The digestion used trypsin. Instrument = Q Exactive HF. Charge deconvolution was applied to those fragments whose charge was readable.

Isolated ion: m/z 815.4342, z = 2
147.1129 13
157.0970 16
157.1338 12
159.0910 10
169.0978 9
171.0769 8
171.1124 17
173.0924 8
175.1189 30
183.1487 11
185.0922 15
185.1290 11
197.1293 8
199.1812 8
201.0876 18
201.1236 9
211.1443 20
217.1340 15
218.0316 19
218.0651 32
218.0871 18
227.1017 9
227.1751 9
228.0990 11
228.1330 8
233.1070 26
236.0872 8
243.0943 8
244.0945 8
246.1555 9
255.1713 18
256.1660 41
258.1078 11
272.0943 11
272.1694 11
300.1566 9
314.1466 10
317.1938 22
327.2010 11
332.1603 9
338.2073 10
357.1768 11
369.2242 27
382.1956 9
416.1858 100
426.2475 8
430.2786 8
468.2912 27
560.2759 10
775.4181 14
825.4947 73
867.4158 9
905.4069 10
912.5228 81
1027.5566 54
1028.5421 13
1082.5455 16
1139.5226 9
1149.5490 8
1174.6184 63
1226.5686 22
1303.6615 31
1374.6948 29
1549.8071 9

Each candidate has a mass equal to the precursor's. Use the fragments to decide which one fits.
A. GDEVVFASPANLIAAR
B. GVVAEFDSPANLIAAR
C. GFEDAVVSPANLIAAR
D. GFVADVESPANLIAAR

Option B: GVVAEFDSPANLIAAR. Ion matches (b and y): 6 for A, 13 for B, 6 for C and 6 for D.

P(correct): 0.99
Peak labels: b2 at 157.0970; y1 at 175.1189; y2 at 246.1555; b3 at 256.1660; internal VAE at 300.1566; y3 at 317.1938; b4 at 327.2010; y4 at 430.2786; y8 at 825.4947; y9 at 912.5228; y10 at 1027.5566; y11 at 1174.6184; y12 at 1303.6615; y13 at 1374.6948